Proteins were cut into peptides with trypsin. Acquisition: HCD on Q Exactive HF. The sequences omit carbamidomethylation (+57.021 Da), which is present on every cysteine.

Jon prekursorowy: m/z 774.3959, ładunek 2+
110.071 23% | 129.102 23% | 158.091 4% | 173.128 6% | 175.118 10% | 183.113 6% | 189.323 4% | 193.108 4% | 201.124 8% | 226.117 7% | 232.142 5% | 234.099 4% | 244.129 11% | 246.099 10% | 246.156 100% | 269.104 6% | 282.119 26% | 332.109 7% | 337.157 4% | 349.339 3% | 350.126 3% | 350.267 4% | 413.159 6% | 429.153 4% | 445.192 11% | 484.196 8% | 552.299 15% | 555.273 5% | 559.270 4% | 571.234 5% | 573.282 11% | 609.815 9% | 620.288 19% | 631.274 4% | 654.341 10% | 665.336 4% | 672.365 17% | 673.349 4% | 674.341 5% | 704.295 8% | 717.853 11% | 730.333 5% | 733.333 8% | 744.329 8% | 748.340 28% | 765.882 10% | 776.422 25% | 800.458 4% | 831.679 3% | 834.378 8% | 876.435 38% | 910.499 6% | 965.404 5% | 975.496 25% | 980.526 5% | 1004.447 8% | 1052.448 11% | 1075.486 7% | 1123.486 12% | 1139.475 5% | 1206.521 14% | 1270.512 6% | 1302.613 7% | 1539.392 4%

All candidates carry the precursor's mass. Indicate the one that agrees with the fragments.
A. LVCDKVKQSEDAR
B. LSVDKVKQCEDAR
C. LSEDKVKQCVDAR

LSEDKVKQCVDAR, choice C. How many b and y ions does each candidate match? 4 for A, 6 for B and 16 for C.

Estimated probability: 99%
Marked peaks: 175.12 -> y1, 246.16 -> y2, 620.29 -> y5, 748.34 -> y6, 876.44 -> y7, 975.50 -> y8, 552.30 -> y9++, 609.82 -> y10++, 674.34 -> y11++, 717.85 -> y12++, 201.12 -> b2, 445.19 -> b4, 573.28 -> b5, 672.37 -> b6, 800.46 -> b7, 1302.61 -> b11, 158.09 -> y1-NH3, 730.33 -> y6-H2O, 665.34 -> y11-H2O++, 183.11 -> b2-H2O, 555.27 -> b5-H2O, 654.34 -> b6-H2O, 910.50 -> b8-H2O, 173.13 -> a2, 765.88 -> p-NH3++, 244.13 -> DK internal, 332.11 -> SED internal